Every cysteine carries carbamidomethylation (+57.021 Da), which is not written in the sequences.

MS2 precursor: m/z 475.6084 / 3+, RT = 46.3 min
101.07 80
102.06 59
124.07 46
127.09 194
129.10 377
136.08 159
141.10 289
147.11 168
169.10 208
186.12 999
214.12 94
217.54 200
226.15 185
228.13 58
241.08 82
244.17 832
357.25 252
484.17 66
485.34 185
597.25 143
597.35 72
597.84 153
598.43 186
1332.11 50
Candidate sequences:
1) NVQEENIIKLPK (0.99)
PTMs: none
Formula: C63H109N17O20
Matched intensity: 72%
Backbone bonds with an ion: 6 of 11
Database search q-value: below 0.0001
Protein's organism: Streptococcus mutans
Neutral mass: 1423.803 Da
Residues whose order the peaks leave open: N1-V2, Q3-I7
Assigned peaks: immonium Q at 101.07, immonium E at 102.06, y1-H2O at 129.10, y1 at 147.11, a2 at 186.12, b2 at 214.12, y2-H2O at 226.15, int. VQ at 228.13, y2 at 244.17, y3 at 357.25, y4 at 485.34, y10-H2O++ at 597.35, y10-NH3++ at 597.84, y5 at 598.43

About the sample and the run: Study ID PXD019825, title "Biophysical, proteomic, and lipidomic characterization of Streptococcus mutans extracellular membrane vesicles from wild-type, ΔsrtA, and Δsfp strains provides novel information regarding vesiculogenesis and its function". Sample origin: Streptococcus mutans serotype C. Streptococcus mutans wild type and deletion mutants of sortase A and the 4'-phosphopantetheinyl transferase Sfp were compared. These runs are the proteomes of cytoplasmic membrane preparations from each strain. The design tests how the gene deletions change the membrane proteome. Sample conditions: material: cytoplasmic membrane; medium: Terleckyj defined medium; genotype: srtA deletion. Protease used: trypsin. MS used: Q Exactive HF.